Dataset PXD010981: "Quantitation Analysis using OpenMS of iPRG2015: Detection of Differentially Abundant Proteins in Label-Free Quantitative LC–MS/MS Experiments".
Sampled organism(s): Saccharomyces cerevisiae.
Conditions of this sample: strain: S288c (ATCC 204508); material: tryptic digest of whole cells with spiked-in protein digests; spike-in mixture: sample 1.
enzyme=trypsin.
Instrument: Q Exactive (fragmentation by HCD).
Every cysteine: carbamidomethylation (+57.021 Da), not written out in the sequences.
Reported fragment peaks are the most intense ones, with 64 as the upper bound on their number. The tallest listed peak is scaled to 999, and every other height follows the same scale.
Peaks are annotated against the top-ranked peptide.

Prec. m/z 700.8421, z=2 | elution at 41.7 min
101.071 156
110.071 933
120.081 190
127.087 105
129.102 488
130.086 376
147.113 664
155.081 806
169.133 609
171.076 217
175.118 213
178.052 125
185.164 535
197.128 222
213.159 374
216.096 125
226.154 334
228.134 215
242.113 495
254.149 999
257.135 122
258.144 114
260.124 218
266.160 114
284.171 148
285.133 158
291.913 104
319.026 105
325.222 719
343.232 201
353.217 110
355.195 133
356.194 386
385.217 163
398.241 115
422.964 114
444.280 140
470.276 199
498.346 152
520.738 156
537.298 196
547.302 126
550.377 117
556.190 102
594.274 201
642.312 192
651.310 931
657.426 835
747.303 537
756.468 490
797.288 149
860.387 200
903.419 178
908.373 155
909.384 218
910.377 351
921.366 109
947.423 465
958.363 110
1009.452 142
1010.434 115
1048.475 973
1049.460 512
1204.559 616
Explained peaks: y1 +K at 147.113 | y2 +H at 284.171 | y3 +T at 385.217 | y6 +SCD at 747.303 | y7 +I at 860.387 | y8 +S at 947.423 | y9 +T at 1048.475 | y11 +GV at 1204.559 | y12 2+ +P at 651.310 | b2 +VP at 197.128 | b3 +G at 254.149 | b4 +V at 353.217 | y1-H2O at 129.102 | y1-NH3 at 130.086 | y2-H2O at 266.160 | y11-NH3 2+ at 594.274 | a2 at 169.133 | a3 at 226.154 | a4 at 325.222 | internal PG-CO at 127.087 | internal PG at 155.081 | internal GVT at 258.144 | internal PGVT at 355.195 | Imm-H at 110.071
Sequence: VPGVTSISCDTHK, probability 99%
Calculated monoisotopic mass: 1399.6766 Da; Share of listed intensity explained: 55%; Stretches of unproven order: S8-D10